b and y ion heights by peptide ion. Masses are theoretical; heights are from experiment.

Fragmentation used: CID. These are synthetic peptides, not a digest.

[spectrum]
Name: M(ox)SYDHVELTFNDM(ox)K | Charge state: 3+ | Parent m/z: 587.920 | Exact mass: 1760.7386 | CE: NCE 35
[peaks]
#1 205.091 1 y3++
#2 235.075 8 b2
#3 262.113 3 y4++
#4 294.148 32 y2
#5 325.616 4 b5++
#6 335.647 16 y5++
#7 375.150 10 b6++
#8 386.171 27 y6++
#9 398.138 7 b3
#10 409.175 9 y3
#11 439.671 45 b7++
#12 442.713 12 y7++
#13 496.213 29 b8++
#14 507.234 4 y8++
#15 513.165 6 b4
#16 523.218 62 y4
#17 546.737 31 b9++
#18 556.768 14 y9++
#19 620.271 6 b10++
#20 625.298 7 y10++
#21 650.224 16 b5
#22 670.286 100 y5
#23 677.293 5 b11++
#24 682.811 10 y11++
#25 734.806 15 b12++
#26 749.292 6 b6
#27 764.343 62 y12++
#28 771.334 77 y6
#29 807.859 45 y13++
#30 808.324 45 b13++
#31 878.335 29 b7
#32 884.418 34 y7
#33 991.419 21 b8
#34 1013.461 21 y8
#35 1092.467 8 b9
#36 1112.529 2 y9
#37 1239.535 1 b10
#38 1353.578 1 b11
#39 1468.605 1 b12

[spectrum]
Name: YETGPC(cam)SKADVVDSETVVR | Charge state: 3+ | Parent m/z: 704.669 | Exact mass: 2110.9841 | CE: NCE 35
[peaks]
#1 274.187 7 y2
#2 293.113 17 b2
#3 302.177 2 y5++
#4 373.256 9 y3
#5 394.161 9 b3
#6 403.206 2 y7++
#7 451.182 4 b4
#8 452.740 5 y8++
#9 462.200 1 b8++
#10 474.303 37 y4
#11 497.719 4 b9++
#12 502.275 6 y9++
#13 548.235 3 b5
#14 555.232 22 b10++
#15 603.346 19 y5
#16 604.766 40 b11++
#17 654.300 58 b12++
#18 659.354 5 y12++
#19 690.378 43 y6
#20 702.870 1 y13++
#21 708.266 1 b6
#22 711.814 3 b13++
#23 755.330 13 b14++
#24 795.298 5 b7
#25 805.405 100 y7
#26 819.851 12 b15++
#27 831.412 15 y15++
#28 859.923 25 y16++
#29 870.375 11 b16++
#30 904.473 39 y8
#31 910.446 87 y17++
#32 919.909 5 b17++
#33 923.393 3 b8
#34 969.443 11 b18++
#35 994.430 3 b9
#36 1003.542 4 y9
#37 1109.457 6 b10
#38 1118.569 2 y10
#39 1189.606 1 y11
#40 1208.525 13 b11
#41 1307.594 3 b12
#42 1404.733 1 y13
#43 1422.621 1 b13

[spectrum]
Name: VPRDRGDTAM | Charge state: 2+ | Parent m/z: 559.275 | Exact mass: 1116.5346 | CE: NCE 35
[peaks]
#1 197.128 1 b2
#2 221.095 1 y2
#3 312.682 5 b5++
#4 322.143 1 y3
#5 353.230 3 b3
#6 383.163 1 y7++
#7 398.707 100 b7++
#8 437.170 1 y4
#9 449.230 7 b8++
#10 461.214 6 y8++
#11 468.257 30 b4
#12 484.749 15 b9++
#13 494.192 15 y5
#14 509.740 14 y9++
#15 624.358 1 b5
#16 650.293 20 y6
#17 681.379 1 b6
#18 765.320 6 y7
#19 796.406 1 b7
#20 897.454 1 b8
#21 921.421 1 y8

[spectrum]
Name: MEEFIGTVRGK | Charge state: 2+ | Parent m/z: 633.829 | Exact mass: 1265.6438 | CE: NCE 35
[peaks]
#1 204.134 2 y2
#2 261.090 16 b2
#3 309.190 1 y6++
#4 360.235 5 y3
#5 365.732 2 y7++
#6 390.133 24 b3
#7 439.266 2 y8++
#8 459.304 9 y4
#9 503.788 28 y9++
#10 532.266 2 b9++
#11 537.201 23 b4
#12 560.352 11 y5
#13 568.309 9 y10++
#14 617.373 100 y6
#15 650.285 5 b5
#16 707.307 2 b6
#17 730.457 38 y7
#18 808.355 1 b7
#19 877.525 26 y8
#20 907.423 1 b8
#21 1006.568 18 y9
#22 1063.524 7 b9
#23 1120.546 2 b10
#24 1135.611 2 y10

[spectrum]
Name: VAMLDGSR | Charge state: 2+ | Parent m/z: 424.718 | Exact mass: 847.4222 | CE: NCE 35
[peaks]
#1 171.113 28 b2
#2 175.119 2 y1
#3 262.151 4 y2
#4 274.145 1 y5++
#5 302.153 17 b3
#6 319.172 18 y3
#7 339.666 38 y6++
#8 375.184 3 y7++
#9 415.237 27 b4
#10 434.199 42 y4
#11 530.264 9 b5
#12 547.283 51 y5
#13 587.286 9 b6
#14 674.318 1 b7
#15 678.324 100 y6
#16 749.361 13 y7

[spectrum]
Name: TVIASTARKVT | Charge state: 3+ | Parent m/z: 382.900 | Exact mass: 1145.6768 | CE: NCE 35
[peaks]
#1 120.066 1 y1
#2 174.118 1 y3++
#3 201.123 11 b2
#4 219.134 1 y2
#5 287.687 1 y5++
#6 314.207 1 b3
#7 338.211 1 y6++
#8 347.229 1 y3
#9 400.735 1 b8++
#10 417.246 6 y8++
#11 464.782 1 b9++
#12 472.277 1 b5
#13 473.788 100 y9++
#14 503.330 1 y4
#15 523.322 2 y10++
#16 573.324 1 b6
#17 574.367 1 y5
#18 644.361 1 b7
#19 675.415 1 y6
#20 762.447 1 y7
#21 833.484 1 y8

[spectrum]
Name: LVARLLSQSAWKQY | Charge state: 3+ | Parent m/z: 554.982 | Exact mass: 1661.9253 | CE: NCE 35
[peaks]
#1 182.081 6 y1
#2 213.160 5 b2
#3 220.653 1 b4++
#4 277.195 1 b5++
#5 284.197 1 b3
#6 310.140 2 y2
#7 312.661 3 y4++
#8 333.737 5 b6++
#9 348.179 2 y5++
#10 377.253 2 b7++
#11 391.695 3 y6++
#12 438.235 10 y3
#13 440.298 2 b4
#14 441.282 9 b8++
#15 455.725 3 y7++
#16 484.798 13 b9++
#17 499.241 9 y8++
#18 520.317 35 b10++
#19 612.325 1 y10++
#20 613.356 6 b11++
#21 624.314 69 y4
#22 666.466 12 b6
#23 677.404 8 b12++
#24 690.375 1 y11++
#25 695.351 10 y5
#26 725.894 26 y12++
#27 741.433 100 b13++
#28 753.498 4 b7
#29 775.428 3 y13++
#30 782.383 11 y6
#31 881.557 4 b8
#32 910.442 1 y7
#33 968.589 1 b9
#34 997.474 3 y8
#35 1039.626 4 b10
#36 1225.705 2 b11
#37 1353.800 1 b12

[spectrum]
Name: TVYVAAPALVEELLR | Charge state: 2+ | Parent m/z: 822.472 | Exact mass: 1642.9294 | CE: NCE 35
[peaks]
#1 288.203 1 y2
#2 364.187 5 b3
#3 401.287 1 y3
#4 436.266 1 y7++
#5 463.255 5 b4
#6 520.311 1 y9++
#7 530.330 2 y4
#8 534.292 7 b5
#9 555.830 1 y10++
#10 591.348 1 y11++
#11 605.329 18 b6
#12 640.882 1 y12++
#13 659.372 4 y5
#14 702.382 1 b7
#15 722.414 24 y13++
#16 758.441 5 y6
#17 771.948 1 y14++
#18 773.419 2 b8
#19 871.525 2 y7
#20 886.503 3 b9
#21 942.562 2 y8
#22 985.572 2 b10
#23 1039.615 100 y9
#24 1110.652 34 y10
#25 1114.614 1 b11
#26 1181.689 24 y11
#27 1243.657 1 b12
#28 1280.757 6 y12
#29 1356.741 2 b13
#30 1443.821 3 y13
#31 1469.825 1 b14

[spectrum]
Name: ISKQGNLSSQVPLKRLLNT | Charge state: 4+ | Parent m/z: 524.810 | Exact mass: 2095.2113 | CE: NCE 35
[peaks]
#1 165.113 1 b3++
#2 201.123 1 b2
#3 229.142 1 b4++
#4 234.108 1 y2
#5 248.829 1 y6+++
#6 257.653 1 b5++
#7 314.674 1 b6++
#8 329.218 1 b3
#9 347.193 1 y3
#10 351.897 1 y9+++
#11 371.216 1 b7++
#12 372.740 1 y6++
#13 414.732 1 b8++
#14 423.594 1 y11+++
#15 429.282 1 y7++
#16 452.605 2 y12+++
#17 457.277 1 b4
#18 458.248 1 b9++
#19 477.808 2 y8++
#20 494.288 1 b14+++
#21 514.298 2 b5
#22 527.343 1 y9++
#23 528.314 1 y14+++
#24 546.321 1 b15+++
#25 547.321 1 y15+++
#26 584.016 2 b16+++
#27 590.007 1 y16+++
#28 591.372 2 y10++
#29 616.378 1 y5
#30 620.338 1 b12++
#31 628.341 4 b6
#32 632.706 25 y17+++
#33 634.888 11 y11++
#34 659.725 5 b18+++
#35 661.716 100 y18+++
#36 676.880 1 b13++
#37 678.404 34 y12++
#38 734.946 5 y13++
#39 741.425 1 b7
#40 744.473 1 y6
#41 791.967 1 y14++
#42 820.478 2 y15++
#43 828.457 1 b8
#44 857.557 1 y7
#45 875.520 1 b16++
#46 884.507 3 y16++
#47 915.489 1 b9
#48 932.062 1 b17++
#49 948.555 1 y17++
#50 954.609 1 y8
#51 1043.548 1 b10
#52 1053.678 1 y9
#53 1142.616 1 b11
#54 1239.669 1 b12

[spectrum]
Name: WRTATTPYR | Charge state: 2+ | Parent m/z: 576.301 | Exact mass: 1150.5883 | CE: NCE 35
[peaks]
#1 175.119 14 y1
#2 258.140 1 b4++
#3 319.169 1 y5++
#4 338.182 1 y2
#5 343.188 23 b2
#6 354.687 1 y6++
#7 359.188 1 b6++
#8 407.714 2 b7++
#9 435.235 17 y3
#10 444.235 6 b3
#11 483.262 9 y8++
#12 489.246 1 b8++
#13 515.273 6 b4
#14 536.283 15 y4
#15 616.320 7 b5
#16 637.330 15 y5
#17 708.367 25 y6
#18 717.368 41 b6
#19 809.415 100 y7
#20 814.421 1 b7
#21 965.516 1 y8
#22 977.484 49 b8